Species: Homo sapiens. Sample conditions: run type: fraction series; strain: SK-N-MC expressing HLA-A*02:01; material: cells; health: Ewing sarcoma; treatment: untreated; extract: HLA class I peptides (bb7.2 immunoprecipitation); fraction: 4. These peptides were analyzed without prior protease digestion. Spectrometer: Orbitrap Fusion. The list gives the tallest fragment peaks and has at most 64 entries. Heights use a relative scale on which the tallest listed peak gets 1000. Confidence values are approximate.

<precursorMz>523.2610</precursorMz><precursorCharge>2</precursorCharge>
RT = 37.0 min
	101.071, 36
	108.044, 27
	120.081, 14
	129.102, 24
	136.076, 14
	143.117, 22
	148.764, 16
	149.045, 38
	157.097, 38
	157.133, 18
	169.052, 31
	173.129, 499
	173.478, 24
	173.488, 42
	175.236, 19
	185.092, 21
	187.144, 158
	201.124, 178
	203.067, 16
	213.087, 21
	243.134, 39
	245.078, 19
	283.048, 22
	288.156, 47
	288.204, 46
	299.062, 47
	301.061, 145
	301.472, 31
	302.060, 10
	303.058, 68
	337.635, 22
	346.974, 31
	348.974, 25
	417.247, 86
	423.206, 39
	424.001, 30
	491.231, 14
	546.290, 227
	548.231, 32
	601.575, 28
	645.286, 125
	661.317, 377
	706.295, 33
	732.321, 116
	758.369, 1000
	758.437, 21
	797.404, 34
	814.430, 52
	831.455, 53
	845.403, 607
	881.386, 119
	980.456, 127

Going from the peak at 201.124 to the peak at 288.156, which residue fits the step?
They sit 87.032 apart, and that matches serine (S) (residue mass 87.032).

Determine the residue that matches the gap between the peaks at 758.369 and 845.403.
The observed gap, 87.034, agrees with the residue mass of serine (S), 87.032.

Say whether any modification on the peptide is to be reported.
Nope.

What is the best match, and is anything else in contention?
1. SLSPDEERL: 99%

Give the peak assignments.
157.097 SP-28 internal | 173.129 a2 | 185.092 SP internal | 201.124 b2 | 213.087 PD internal | 245.078 DE internal | 288.156 b3 | 288.204 y2 | 417.247 y3 | 423.206 y7(2+) | 546.290 y4 | 661.317 y5 | 758.369 y6 | 845.403 y7